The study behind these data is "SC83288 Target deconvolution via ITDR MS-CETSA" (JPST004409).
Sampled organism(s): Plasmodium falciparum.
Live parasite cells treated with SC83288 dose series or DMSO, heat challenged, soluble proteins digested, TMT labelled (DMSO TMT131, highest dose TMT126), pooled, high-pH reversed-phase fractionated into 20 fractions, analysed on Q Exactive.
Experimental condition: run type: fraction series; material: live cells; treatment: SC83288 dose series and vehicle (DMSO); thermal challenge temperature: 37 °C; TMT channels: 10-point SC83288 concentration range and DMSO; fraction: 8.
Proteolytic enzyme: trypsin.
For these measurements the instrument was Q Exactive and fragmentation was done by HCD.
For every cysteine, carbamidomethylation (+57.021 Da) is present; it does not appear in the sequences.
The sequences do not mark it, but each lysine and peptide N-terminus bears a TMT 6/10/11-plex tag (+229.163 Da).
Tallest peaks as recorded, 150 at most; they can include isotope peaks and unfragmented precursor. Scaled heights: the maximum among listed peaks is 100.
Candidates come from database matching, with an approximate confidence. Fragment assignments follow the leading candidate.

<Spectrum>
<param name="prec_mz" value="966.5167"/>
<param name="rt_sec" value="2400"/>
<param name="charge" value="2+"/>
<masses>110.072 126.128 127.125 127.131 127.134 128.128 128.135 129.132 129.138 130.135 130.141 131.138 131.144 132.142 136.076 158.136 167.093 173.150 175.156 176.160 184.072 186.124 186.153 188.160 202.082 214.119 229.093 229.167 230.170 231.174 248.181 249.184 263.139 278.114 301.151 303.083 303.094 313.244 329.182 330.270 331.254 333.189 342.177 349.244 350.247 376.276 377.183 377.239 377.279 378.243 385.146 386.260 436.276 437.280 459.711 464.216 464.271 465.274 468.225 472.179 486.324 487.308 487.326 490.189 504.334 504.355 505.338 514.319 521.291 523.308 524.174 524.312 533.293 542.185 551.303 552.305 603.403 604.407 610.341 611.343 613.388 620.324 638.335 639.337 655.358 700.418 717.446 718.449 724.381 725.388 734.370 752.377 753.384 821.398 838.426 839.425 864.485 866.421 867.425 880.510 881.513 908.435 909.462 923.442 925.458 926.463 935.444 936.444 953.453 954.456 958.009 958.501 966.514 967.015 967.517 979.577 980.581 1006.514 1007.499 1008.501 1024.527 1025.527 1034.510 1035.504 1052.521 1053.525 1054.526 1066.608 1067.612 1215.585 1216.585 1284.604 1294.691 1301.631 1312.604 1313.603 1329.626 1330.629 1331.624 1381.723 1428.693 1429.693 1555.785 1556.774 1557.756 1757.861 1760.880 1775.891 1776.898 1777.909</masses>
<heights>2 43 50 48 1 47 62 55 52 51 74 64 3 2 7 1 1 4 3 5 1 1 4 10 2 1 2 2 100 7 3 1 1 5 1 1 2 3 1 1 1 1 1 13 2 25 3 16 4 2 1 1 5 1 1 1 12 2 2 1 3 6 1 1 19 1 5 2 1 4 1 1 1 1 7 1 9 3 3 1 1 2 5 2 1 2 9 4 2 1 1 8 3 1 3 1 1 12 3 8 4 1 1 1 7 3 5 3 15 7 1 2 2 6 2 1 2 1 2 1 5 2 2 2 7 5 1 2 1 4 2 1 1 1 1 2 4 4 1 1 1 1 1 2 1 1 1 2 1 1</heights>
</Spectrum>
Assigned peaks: 376.28 [y1 +K] | 504.33 [y2 +Q] | 603.40 [y3 +V] | 717.45 [y4 +N] | 880.51 [y5 +Y] | 979.58 [y6 +V] | 1066.61 [y7 +S] | 1294.69 [y9 +NN] | 1381.72 [y10 +S] | 1555.79 [y12 +SS] | 377.24 [b1 +F] | 464.27 [b2 +S] | 551.30 [b3 +S] | 638.34 [b4 +S] | 752.38 [b5 +N] | 866.42 [b6 +N] | 953.45 [b7 +S] | 1052.52 [b8 +V] | 1215.59 [b9 +Y] | 1329.63 [b10 +N] | 1428.69 [b11 +V] | 486.32 [y2-H2O] | 487.31 [y2-NH3] | 700.42 [y4-NH3] | 533.29 [b3-H2O] | 620.32 [b4-H2O] | 734.37 [b5-H2O] | 935.44 [b7-H2O] | 1034.51 [b8-H2O] | 1312.60 [b10-NH3] | 349.24 [a1] | 436.28 [a2] | 523.31 [a3] | 610.34 [a4] | 724.38 [a5] | 838.43 [a6] | 925.46 [a7] | 1024.53 [a8] | 1301.63 [a10] | 958.01 [precursor-NH3(2+)] | 966.51 [precursor(2+)] | 184.07 [int SN-H2O] | 186.12 [int NV-CO] | 202.08 [int SN] | 214.12 [int NV] | 229.09 [int NN] | 263.14 [int VY] | 278.11 [int YN] | 301.15 [int NSV] | 342.18 [int NVQ] | 377.18 [int VYN] | 464.22 [int NSVY] | 136.08 [immonium Y] | 230.17 [tag ion] | 126.13 [reporter ion] | 127.13 [reporter ion] | 127.13 [reporter ion] | 127.13 [reporter ion] | 128.13 [reporter ion] | 128.14 [reporter ion] | 129.13 [reporter ion] | 129.14 [reporter ion] | 130.14 [reporter ion] | 130.14 [reporter ion] | 131.14 [reporter ion] | 131.14 [reporter ion] | 132.14 [reporter ion 13C] | 231.17 [tag ion 13C] | 350.25 [a1 13C] | 377.28 [y1 13C] | 378.24 [b1 13C] | 437.28 [a2 13C] | 465.27 [b2 13C] | 487.33 [y2-H2O 13C] | 505.34 [y2 13C] | 524.31 [a3 13C] | 552.31 [b3 13C] | 604.41 [y3 13C] | 611.34 [a4 13C] | 639.34 [b4 13C] | 718.45 [y4 13C] | 725.39 [a5 13C] | 753.38 [b5 13C] | 839.43 [a6 13C] | 867.43 [b6 13C] | 881.51 [y5 13C] | 926.46 [a7 13C] | 936.44 [b7-H2O 13C] | 954.46 [b7 13C] | 1025.53 [a8 13C] | 1053.53 [b8 13C] | 1054.53 [b8 13C2] | 1067.61 [y7 13C] | 1216.59 [b9 13C] | 1313.60 [b10-NH3 13C] | 1330.63 [b10 13C] | 1331.62 [b10 13C2] | 1429.69 [b11 13C]
Peptide: FSSSNNSVYNVQK
Probability: 0.99
PTMs: only the fixed ones; Chemical formula: C79[13C]8H136N20[15N]2O27; Calculated mass: 1931.0154 Da; Cleavages seen: 12 of 12; Species: Plasmodium falciparum; Residues whose order the peaks leave open: none